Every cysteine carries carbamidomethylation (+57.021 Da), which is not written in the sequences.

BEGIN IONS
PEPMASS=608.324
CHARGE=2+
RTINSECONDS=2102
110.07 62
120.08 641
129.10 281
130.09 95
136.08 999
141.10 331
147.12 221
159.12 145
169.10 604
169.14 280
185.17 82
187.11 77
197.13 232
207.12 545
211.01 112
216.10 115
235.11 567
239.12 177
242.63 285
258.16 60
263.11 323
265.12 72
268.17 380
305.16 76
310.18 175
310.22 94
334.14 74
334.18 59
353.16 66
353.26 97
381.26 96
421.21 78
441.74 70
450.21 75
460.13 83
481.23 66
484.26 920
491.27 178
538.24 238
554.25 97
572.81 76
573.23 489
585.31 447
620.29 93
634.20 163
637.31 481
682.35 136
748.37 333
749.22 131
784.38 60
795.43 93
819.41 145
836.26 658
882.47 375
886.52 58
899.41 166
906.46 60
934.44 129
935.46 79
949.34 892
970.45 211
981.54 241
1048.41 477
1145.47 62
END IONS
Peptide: AYVSIKDEYK
Match probability: 99%
PTMs: none | Backbone bonds with an ion: 8 of 9 | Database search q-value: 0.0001 | Stretches of unproven order: D7-E8
Ions assigned:
129.10  y1-H2O+
130.09  y1-NH3+
136.08  Y immonium
147.12  y1+
207.12  a2+
235.11  b2+
310.18  y2+
334.18  b3+
421.21  b4+
441.74  y7++
491.27  y8++
554.25  y4+
572.81  y9++
682.35  y5+
795.43  y6+
882.47  y7+
906.46  b8+
981.54  y8+

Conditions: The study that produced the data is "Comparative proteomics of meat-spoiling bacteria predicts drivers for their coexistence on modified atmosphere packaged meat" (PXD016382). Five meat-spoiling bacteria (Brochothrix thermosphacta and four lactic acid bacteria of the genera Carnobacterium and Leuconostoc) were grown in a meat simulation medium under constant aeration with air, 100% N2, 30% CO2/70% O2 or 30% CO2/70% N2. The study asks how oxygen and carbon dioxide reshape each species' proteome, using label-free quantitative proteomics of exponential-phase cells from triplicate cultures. The sample: material: bacterial cells; medium: meat simulation medium; time: exponential growth phase. The sample was digested using trypsin. Which instrument and fragmentation? Q Exactive HF-X and HCD.